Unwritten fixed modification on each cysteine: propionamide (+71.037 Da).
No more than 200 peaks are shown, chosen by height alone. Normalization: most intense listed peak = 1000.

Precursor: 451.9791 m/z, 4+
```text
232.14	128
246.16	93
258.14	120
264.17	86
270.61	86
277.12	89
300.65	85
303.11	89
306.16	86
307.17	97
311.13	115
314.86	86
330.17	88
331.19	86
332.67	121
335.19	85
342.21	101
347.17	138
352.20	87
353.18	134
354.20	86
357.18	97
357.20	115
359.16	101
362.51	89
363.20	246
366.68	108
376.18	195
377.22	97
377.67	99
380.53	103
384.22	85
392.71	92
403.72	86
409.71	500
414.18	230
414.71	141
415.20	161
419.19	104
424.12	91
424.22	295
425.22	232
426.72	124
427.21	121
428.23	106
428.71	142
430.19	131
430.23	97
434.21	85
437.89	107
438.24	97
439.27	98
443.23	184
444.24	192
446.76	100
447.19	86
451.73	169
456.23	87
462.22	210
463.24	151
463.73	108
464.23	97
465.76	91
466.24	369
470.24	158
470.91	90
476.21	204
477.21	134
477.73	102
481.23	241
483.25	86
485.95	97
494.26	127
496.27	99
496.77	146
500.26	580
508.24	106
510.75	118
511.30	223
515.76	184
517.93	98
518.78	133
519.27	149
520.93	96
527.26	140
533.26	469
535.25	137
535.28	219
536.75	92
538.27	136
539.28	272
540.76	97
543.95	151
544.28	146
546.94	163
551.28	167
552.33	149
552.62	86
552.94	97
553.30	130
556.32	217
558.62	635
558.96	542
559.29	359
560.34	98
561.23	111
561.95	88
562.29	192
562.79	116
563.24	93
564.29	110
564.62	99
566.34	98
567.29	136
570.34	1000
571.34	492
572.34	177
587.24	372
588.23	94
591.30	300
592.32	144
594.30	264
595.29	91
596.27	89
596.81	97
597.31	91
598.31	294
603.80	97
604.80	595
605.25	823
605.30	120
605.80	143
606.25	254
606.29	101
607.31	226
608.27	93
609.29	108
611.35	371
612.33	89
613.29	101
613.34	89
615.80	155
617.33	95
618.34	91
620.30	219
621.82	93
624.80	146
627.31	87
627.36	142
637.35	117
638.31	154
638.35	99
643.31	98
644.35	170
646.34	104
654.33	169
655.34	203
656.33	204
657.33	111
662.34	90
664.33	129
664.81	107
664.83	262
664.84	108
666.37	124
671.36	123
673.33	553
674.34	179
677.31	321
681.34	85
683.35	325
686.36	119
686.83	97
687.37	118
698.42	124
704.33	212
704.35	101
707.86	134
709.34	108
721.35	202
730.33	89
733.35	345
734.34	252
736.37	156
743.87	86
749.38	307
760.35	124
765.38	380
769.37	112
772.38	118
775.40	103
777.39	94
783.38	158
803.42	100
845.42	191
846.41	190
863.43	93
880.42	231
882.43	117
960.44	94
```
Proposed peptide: MATRPPDRPEGPHTSR - 0.99
Modified residues: none | Elemental formula: C74H121N27O24S | Calculated monoisotopic mass: 1803.8798 Da | Explained intensity: 19% | Bonds covered: 12 of 15 | Protein's organism: Homo sapiens | Order taken from the database: A2-R4, E10-G11
Matched peaks: 558.62 (y15^3); 604.80 (b11^2); 500.26 (y4); 673.33 (y12^2); 765.38 (y7-18); 466.24 (int. RPPD); 539.28 (b5-18); 664.83 (y12-17^2); 363.20 (y3); 880.42 (y8); 376.18 (b7-18^2); 654.33 (b6); 783.38 (y7); 615.80 (y11-18^2); 463.24 (b8^2); 544.28 (b15^3); 624.80 (y11^2); 605.80 (b11^2+2i); 567.29 (b10-18^2); 518.78 (y9^2); 664.33 (y12-18^2); 605.30 (b11^2+i); 772.38 (b14^2); 769.37 (b7); 595.29 (int. PDRPE)

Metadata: Taxon: Homo sapiens. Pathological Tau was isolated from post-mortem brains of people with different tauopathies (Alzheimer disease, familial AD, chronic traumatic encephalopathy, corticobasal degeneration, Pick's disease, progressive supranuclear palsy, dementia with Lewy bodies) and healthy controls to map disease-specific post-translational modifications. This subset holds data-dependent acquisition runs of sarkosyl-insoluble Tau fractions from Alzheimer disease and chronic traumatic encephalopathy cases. Sample conditions: material: cerebral cortex; clinical group: chronic traumatic encephalopathy; extract: sarkosyl-insoluble fraction. Protein cleavage by trypsin. The instrument was timsTOF Pro.